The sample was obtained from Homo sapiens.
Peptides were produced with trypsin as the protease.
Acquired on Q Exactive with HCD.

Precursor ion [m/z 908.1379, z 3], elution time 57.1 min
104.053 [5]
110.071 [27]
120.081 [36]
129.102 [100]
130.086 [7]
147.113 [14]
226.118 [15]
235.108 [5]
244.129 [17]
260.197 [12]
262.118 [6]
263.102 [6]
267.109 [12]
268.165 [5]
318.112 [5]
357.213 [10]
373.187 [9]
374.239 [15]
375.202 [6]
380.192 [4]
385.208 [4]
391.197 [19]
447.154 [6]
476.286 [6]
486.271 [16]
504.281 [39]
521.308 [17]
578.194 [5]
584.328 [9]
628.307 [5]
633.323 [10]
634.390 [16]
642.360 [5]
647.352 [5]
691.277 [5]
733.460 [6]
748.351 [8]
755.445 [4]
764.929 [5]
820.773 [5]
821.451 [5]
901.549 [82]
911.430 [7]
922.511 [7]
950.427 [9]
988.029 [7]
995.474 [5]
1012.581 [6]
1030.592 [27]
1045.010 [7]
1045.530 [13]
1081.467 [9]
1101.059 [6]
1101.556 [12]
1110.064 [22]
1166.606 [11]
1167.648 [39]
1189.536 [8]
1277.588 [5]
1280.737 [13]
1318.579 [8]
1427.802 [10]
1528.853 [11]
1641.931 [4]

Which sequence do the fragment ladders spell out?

The 3+ precursor ion, m/z 908.1379, has neutral mass 2721.392 Da.

y ions in order from the C-terminus, measured from water plus a proton (19.018):
y1 147.113: +128.095 = K
y2 260.197: +113.084 = L/I
y3 374.239: +114.042 = N
y4 521.308: +147.069 = F
y5 634.390: +113.082 = L/I
y6 733.460: +99.070 = V
y8 901.549: +168.089 = a mass that would fit A + P
y9 1030.592: +129.043 = E
y10 1167.648: +137.056 = H
y11 1280.737: +113.089 = L/I
y12 1427.802: +147.065 = F
y13 1528.853: +101.051 = T
y14 1641.931: +113.078 = L/I
Final y -> MH+: 1080.47 = a gap, left open

Stepping through the b ions from the N-terminus, beginning from a proton (1.007):
b2 263.102: +262.095 = a mass that would fit D + F, or M + M
b3 391.197: +128.095 = K
b4 504.281: +113.084 = L/I
b5 633.323: +129.042 = E
b6 748.351: +115.028 = D
b8 950.427: +202.076 = a mass that would fit A + M, or D + S, or T + T
b9 1081.467: +131.040 = M

From these steps alone: (262.095 Da)KLED(202.076 Da)MLTFLHE(168.089 Da)VLFNLK. Any L could be I.

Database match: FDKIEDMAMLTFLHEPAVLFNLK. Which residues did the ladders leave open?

262.095 = FD (calculated 262.095)
202.076 = MA (calculated 202.078)
168.089 = PA (calculated 168.090)
Calculated mass 2721.391 Da; observed 2721.392 Da.

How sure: 0.99
Assigned peaks: immonium M at 104.053, immonium H at 110.071, immonium F at 120.081, y1-H2O+ at 129.102, y1-NH3+ at 130.086, y1+ at 147.113, a2+ at 235.108, b4-NH3++ at 244.129, y2+ at 260.197, int. FN at 262.118, b2+ at 263.102, int. HE at 267.109, int. PAV at 268.165, int. DMA at 318.112, y3-NH3+ at 357.213, b3-H2O+ at 373.187, y3+ at 374.239, int. LFN at 375.202, int. LHE at 380.192, b3+ at 391.197, int. EDMA at 447.154, a4+ at 476.286, b4-H2O+ at 486.271, b4+ at 504.281, y4+ at 521.308, y10++ at 584.328, b5+ at 633.323, y5+ at 634.390, int. PAVLFN at 642.360, y6+ at 733.460, b6+ at 748.351, y13++ at 764.929, y21+++ at 820.773, y8+ at 901.549, b15++ at 911.430, y16++ at 922.511, b8+ at 950.427, y17++ at 988.029, b17++ at 995.474, y9-H2O+ at 1012.581, y9+ at 1030.592, b18++ at 1045.010, b9+ at 1081.467, y19-H2O++ at 1101.059, b19++ at 1101.556, y19++ at 1110.064, y20++ at 1166.606, y10+ at 1167.648, b11-H2O+ at 1277.588, y11+ at 1280.737, y12+ at 1427.802, y13+ at 1528.853, y14+ at 1641.931